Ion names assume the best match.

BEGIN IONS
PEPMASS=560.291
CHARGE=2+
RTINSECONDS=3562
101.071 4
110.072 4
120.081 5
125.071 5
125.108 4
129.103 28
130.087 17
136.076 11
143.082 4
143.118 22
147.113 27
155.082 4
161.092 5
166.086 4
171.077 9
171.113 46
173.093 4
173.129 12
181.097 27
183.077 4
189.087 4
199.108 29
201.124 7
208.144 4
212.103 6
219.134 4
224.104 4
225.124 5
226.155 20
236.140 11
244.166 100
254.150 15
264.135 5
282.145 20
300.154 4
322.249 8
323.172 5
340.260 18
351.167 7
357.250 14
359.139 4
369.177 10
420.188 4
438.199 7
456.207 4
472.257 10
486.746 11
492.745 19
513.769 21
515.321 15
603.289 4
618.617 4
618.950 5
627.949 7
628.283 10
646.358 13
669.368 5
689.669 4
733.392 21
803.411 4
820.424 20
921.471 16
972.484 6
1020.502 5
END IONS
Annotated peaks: y2 (244.17), y1-H2O (129.10), y1 (147.11), y2-H2O (226.16), y1-NH3 (130.09), y3 (357.25)
What it could be:
* [Acetyl]-RTSSSSDIPK (90%)
Calculated mass: 1118.5568 Da
Bond coverage: 3 of 9
Species: Homo sapiens
Residues the ladder does not order: R1-D7

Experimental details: Taxon: Homo sapiens. The sample: method: Q Exactive, LC-MS/MS. Digest: trypsin. Fragmentation type: HCD.